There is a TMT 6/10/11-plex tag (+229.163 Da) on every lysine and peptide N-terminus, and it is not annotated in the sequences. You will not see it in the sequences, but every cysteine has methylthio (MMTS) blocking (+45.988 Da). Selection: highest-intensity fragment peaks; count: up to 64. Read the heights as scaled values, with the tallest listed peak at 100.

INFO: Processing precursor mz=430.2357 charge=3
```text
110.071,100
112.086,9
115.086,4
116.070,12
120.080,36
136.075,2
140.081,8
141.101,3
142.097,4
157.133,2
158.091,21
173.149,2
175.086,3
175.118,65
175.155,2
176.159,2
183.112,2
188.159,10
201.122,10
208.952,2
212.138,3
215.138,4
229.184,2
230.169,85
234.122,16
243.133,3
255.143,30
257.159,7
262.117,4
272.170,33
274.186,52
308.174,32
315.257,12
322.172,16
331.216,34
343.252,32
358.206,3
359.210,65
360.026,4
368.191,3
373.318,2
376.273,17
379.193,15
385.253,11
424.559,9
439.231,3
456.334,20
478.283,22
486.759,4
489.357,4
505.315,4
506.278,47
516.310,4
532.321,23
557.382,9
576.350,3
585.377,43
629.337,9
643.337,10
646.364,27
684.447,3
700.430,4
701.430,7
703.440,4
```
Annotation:
ion	m/z
imm. H	110.071
cleaved tag	230.169
y(1)	175.118
b(1)	359.210
b(2)	506.278
imm. F	120.080
a(1)	331.216
y(2)	272.170
y(2)-17	255.143
y(5)	646.364
y(4)	532.321
a(2)	478.283
y(1)-17	158.091
internal-NF-28	234.122
b(3)^2	322.172
b(4)^2	379.193
y(3)	385.253
b(3)	643.337
y(5)-17	629.337
imm. R-17	112.086
p-17^3	424.559
internal-NF	262.117
Candidates:
- EFHNFIPR (prob. 0.99)
Modifications: only the fixed ones
Formula: C58[13C]4H90N15[15N]O14
Intensity explained: 66%
Bond coverage: 7 of 7
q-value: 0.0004
Precursor neutral mass: 1287.685 Da

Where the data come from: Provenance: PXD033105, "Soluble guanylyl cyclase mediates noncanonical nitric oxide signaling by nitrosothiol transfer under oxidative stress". The study's record names Mus musculus and Rattus norvegicus. Digested with trypsin. Source instrument: Q Exactive HF.